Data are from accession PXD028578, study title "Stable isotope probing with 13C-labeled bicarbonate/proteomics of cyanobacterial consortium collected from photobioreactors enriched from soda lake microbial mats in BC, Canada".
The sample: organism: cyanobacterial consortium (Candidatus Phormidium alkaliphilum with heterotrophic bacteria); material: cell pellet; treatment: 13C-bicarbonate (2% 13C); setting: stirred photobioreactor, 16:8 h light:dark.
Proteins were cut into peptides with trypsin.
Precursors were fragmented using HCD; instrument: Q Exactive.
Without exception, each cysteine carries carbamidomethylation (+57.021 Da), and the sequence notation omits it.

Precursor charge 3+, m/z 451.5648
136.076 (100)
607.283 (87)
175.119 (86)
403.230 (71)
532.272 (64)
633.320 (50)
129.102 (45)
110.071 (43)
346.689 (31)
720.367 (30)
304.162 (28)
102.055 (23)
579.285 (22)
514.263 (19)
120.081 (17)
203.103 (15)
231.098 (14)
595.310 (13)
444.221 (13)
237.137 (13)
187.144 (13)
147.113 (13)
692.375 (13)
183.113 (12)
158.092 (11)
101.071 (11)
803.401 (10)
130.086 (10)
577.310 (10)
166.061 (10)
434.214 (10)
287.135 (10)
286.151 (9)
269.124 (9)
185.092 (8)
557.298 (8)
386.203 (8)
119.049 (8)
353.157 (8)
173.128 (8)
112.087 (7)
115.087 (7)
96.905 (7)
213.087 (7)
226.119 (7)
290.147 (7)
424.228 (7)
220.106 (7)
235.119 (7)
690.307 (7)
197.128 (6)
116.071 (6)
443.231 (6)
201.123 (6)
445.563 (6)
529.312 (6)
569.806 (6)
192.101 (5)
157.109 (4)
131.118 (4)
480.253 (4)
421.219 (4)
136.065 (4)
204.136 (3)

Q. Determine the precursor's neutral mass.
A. Evaluating 3 × (m/z − 1.00728) gives 1351.673 Da.

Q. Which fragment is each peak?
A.
y1: 175.119
y2: 304.162
y3: 403.230
y4: 532.272
y5: 633.320
y10(2+): 595.310
b3: 421.219
b5: 607.283
b6: 720.367
y1-H2O: 157.109
y1-NH3: 158.092
y2-H2O: 286.151
y2-NH3: 287.135
y3-NH3: 386.203
y4-H2O: 514.263
b7-H2O: 803.401
a5: 579.285
a6: 692.375
precursor-H2O(3+): 445.563
int. TE-CO: 203.103
int. TE-H2O: 213.087
int. TE: 231.098
int. TRGE: 444.221
Imm-E: 102.055
Imm-R-NH3: 112.087
Imm-Y: 136.076

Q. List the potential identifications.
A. YTRGEITEVER (99%)

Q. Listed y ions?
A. y1, y2, y3, y4, y5 and y10.